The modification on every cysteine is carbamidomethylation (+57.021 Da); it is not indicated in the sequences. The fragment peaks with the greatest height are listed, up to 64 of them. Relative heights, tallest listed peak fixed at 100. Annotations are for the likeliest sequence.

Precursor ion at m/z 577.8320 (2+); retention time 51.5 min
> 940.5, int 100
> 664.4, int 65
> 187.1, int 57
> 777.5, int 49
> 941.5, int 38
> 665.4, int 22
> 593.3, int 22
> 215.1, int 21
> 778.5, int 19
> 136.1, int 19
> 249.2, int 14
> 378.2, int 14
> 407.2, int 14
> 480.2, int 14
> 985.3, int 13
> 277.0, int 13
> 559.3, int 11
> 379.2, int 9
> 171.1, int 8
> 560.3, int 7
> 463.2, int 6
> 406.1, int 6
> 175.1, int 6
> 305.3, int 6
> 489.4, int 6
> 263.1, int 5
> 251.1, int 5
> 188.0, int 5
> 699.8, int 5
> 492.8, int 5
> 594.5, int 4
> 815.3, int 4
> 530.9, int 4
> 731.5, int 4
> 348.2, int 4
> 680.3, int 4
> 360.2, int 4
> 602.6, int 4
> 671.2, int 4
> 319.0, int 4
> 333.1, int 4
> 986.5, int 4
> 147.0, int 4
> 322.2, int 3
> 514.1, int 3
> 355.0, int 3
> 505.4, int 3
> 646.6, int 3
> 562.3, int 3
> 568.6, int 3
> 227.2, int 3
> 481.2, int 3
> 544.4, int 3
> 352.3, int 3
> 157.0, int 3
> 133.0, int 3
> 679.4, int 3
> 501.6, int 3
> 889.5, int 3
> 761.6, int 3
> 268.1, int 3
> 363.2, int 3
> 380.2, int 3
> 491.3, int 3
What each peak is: 175.1 is y1; 322.2 is y2; 379.2 is y3; 480.2 is y4; 593.3 is y5; 664.4 is y6; 777.5 is y7; 940.5 is y8; 215.1 is b2; 378.2 is b3; 491.3 is b4; 562.3 is b5; 360.2 is b3-H2O; 187.1 is a2; 136.1 is immonium Y; 380.2 is y3 13C; 481.2 is y4 13C; 594.5 is y5 13C; 665.4 is y6 13C; 778.5 is y7 13C; 941.5 is y8 13C
Possible sequences:
1. TLYLALTGFR (0.99)
Mods: none
Bonds covered: 8 of 9
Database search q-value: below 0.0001

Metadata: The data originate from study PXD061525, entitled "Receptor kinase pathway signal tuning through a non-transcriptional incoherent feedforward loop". Sample from Arabidopsis thaliana. Conditions of this sample: treatment: CLE45 peptide; material: roots; dose: 20 nM; time: 3 h treatment; extract: anti-GFP immunoprecipitate, gel lane 15-250 kDa. Digestion was done with trypsin. The peptides were measured on Orbitrap Fusion. Fragment tolerance: 0.5 m/z.